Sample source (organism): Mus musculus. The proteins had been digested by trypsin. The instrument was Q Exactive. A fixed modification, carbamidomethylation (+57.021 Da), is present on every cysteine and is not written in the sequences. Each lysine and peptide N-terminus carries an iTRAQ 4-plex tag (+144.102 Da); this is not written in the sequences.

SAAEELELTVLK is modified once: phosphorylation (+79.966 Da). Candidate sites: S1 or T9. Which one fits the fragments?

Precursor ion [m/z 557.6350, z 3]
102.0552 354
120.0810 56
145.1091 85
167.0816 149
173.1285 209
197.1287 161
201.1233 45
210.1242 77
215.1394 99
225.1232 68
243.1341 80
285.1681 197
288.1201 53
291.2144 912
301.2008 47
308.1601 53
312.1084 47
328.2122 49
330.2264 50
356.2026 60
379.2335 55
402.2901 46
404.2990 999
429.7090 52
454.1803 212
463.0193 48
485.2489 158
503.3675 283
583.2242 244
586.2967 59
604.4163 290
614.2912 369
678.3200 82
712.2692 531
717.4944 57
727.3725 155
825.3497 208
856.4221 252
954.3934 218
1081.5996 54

Assigned site S1: S[Phospho]AAEELELTVLK. A modification at S1 accounts for b(4) at 583.2242, y(4) at 604.4163 and b(5) at 712.2692, whereas one at T9 does not.

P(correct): 99%
Ion assignments: 291.21 y(1); 404.30 y(2); 503.37 y(3); 604.42 y(4); 717.49 y(5); 312.11 b(1); 454.18 b(3); 583.22 b(4); 712.27 b(5); 825.35 b(6); 954.39 b(7); 285.17 b(2)-H3PO4; 356.20 b(3)-H3PO4; 485.25 b(4)-H3PO4; 614.29 b(5)-H3PO4; 727.37 b(6)-H3PO4; 856.42 b(7)-H3PO4; 173.13 internal-TV-CO; 197.13 internal-LT-H2O; 201.12 internal-TV; 215.14 internal-LT; 225.12 internal-EL-H2O; 243.13 internal-EL; 102.06 imm. E; 145.11 tag ion